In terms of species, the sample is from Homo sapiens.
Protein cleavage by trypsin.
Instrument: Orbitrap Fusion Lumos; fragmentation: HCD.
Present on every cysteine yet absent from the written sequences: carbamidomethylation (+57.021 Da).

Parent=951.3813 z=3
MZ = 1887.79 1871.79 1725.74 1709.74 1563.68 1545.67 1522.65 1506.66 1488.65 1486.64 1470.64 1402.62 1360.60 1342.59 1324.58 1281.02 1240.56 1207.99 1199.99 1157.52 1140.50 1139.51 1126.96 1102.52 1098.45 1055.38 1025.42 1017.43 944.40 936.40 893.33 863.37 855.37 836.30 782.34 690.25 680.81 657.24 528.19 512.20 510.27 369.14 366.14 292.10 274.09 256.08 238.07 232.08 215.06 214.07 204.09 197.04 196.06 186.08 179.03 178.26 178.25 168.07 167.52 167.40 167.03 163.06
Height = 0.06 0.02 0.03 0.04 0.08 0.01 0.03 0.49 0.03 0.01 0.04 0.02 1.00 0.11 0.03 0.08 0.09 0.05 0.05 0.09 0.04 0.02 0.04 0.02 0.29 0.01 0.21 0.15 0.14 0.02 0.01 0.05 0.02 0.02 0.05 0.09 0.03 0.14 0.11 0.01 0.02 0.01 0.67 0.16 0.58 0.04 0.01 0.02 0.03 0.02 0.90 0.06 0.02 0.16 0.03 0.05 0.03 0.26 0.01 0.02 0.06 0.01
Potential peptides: unknown
Neutral mass: 2851.122 Da